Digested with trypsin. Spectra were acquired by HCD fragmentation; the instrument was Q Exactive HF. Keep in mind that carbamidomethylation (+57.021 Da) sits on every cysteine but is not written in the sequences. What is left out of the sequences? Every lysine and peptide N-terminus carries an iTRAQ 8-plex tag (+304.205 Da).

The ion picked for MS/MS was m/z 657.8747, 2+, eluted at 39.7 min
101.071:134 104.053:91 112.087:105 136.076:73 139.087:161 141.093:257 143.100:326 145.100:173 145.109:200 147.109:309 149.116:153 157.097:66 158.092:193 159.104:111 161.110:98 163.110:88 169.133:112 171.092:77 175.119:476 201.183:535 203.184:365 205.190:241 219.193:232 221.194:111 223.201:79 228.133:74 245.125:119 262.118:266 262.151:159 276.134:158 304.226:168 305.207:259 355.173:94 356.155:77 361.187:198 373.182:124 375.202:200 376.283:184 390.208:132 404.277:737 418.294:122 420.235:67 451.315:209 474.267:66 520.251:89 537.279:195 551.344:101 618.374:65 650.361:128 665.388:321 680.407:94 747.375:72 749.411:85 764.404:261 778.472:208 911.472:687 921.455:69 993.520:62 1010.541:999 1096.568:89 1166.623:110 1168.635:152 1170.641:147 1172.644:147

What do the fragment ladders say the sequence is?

Precursor m/z 657.8747, charge 2+, neutral mass 1313.735 Da.

In the y series, reading runs from the C-terminus and begins at water plus a proton (19.018):
y1 175.119: +156.101 = R
y2 262.151: +87.032 = S
y3 390.208: +128.057 = Q
y4 537.279: +147.071 = F
y5 650.361: +113.082 = L/I
y6 764.404: +114.043 = N
y7 911.472: +147.068 = F
Subtracting the last y ion from MH+: 403.27 = V with the terminal +304.21

b series (read from the N-terminus; start 1.007, a proton):
b1 404.277: +403.270 = V with the terminal +304.21
b2 551.344: +147.067 = F
b3 665.388: +114.044 = N
b4 778.472: +113.084 = L/I

Spectrum assigned to VFNLFQSR (calc. 1313.740 Da). The masses do not tell L from I, so that choice is not read from the ladders.

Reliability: confident, 99%
Explained peaks:
101.071	imm Q
112.087	imm R-NH3
158.092	y1-NH3
175.119	y1
245.125	y2-NH3
262.151	y2
373.182	y3-NH3
375.202	internal-FNL
376.283	a1
390.208	y3
404.277	b1
520.251	y4-NH3
537.279	y4
551.344	b2
650.361	y5
665.388	b3
747.375	y6-NH3
764.404	y6
778.472	b4
911.472	y7